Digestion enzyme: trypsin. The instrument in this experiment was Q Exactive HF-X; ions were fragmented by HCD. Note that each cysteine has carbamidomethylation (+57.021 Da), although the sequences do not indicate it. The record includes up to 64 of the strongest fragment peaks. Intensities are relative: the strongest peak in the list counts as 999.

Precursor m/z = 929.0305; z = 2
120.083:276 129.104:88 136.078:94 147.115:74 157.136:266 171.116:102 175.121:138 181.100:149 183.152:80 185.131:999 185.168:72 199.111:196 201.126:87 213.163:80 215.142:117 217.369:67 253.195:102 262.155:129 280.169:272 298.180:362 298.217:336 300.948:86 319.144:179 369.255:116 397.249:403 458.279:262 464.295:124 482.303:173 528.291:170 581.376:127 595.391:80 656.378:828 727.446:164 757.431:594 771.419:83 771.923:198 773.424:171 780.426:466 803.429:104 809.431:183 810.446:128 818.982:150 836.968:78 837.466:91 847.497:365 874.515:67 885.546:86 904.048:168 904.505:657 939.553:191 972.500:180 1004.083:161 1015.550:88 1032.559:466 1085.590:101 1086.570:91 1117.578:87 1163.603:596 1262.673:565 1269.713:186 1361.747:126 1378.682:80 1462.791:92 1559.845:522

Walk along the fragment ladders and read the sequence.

A precursor at m/z 929.0305 with charge 2+ means a neutral mass of 1856.046 Da.

For the y series, read from the C-terminus and start from water plus a proton (19.018):
y1 175.121: +156.103 = R
y2 262.155: +87.034 = S
y4 458.279: +196.124 = a gap consistent with P + V
y6 656.378: +198.099 = a gap consistent with P + T
y7 757.431: +101.053 = T
y8 904.505: +147.074 = F
y9 1032.559: +128.054 = Q
y10 1163.603: +131.044 = M
y11 1262.673: +99.070 = V
y12 1361.747: +99.074 = V
y13 1462.791: +101.044 = T
y14 1559.845: +97.054 = P
MH+ minus the last y ion: 297.21 = an unread stretch

Here is the b series, read from the N-terminus and starting from a proton (1.007):
b2 185.131: +184.124 = a gap consistent with A + L/I
b3 298.217: +113.086 = L/I
b(n) 595.391: +297.174 = an unread stretch

Partial sequence: [184.124 Da]LPTVVMQFT[198.099 Da][196.124 Da]SR. Each L may be isoleucine.

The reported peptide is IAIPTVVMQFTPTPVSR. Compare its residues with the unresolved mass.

184.124: IA, 184.121 by calculation
198.099: PT, 198.100 by calculation
196.124: PV, 196.121 by calculation
Its calculated mass is 1856.023 Da, and the precursor gives 1856.046.

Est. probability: 0.99
Assigned peaks: {"185.131": "b2", "656.378": "y6", "904.505": "y8", "1163.603": "y10", "757.431": "y7", "1262.673": "y11", "1559.845": "y14", "1032.559": "y9", "780.426": "y14++", "397.249": "int PTVV", "298.180": "int PTV", "298.217": "b3", "120.083": "immonium F", "280.169": "int PTV-H2O", "157.136": "a2", "458.279": "y4", "199.111": "int PT", "528.291": "int PTVVM", "181.100": "int PT-H2O", "175.121": "y1", "262.155": "y2", "1361.747": "y12", "171.116": "int PT-CO", "1462.791": "y13", "837.466": "y15++ 13C", "201.126": "int TV", "771.419": "y14-H2O++", "595.391": "b6", "836.968": "y15++"}